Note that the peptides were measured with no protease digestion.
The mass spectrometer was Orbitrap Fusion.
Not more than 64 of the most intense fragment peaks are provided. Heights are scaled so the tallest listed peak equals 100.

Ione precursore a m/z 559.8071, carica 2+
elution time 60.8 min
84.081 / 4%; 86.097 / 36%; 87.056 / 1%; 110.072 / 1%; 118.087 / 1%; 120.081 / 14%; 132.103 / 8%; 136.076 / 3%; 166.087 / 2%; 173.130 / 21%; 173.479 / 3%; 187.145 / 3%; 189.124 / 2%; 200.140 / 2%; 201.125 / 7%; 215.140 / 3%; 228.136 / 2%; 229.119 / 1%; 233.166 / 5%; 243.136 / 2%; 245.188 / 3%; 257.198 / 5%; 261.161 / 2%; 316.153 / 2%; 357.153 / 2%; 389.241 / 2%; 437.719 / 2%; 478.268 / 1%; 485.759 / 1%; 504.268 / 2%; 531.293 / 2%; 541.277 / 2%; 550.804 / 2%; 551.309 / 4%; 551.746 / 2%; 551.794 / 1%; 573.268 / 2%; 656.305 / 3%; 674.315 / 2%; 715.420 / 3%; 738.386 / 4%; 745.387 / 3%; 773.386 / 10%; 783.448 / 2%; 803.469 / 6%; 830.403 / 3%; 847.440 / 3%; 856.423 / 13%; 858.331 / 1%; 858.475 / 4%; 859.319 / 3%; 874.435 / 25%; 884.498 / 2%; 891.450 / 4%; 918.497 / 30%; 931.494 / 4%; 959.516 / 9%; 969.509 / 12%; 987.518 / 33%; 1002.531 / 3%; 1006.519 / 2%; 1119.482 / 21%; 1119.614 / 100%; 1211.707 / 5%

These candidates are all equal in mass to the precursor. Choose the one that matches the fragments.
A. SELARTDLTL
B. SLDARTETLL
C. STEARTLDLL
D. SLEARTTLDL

Choose B, SLDARTETLL. The number of matched b and y ions is 3 for A, 10 for B, 5 for C and 4 for D.

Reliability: 0.99
Assigned peaks: imm. L/I (86.10), y1 (132.10), a2 (173.13), internal-TL-CO (187.15), b2 (201.13), internal-TL (215.14), internal-LD (229.12), y2 (245.19), b3 (316.15), b8²⁺ (437.72), prec-H2O²⁺ (550.80), a7 (745.39), b7 (773.39), y7 (803.47), b8-H2O (856.42), b8 (874.44), y8 (918.50), b9-H2O (969.51), b9 (987.52)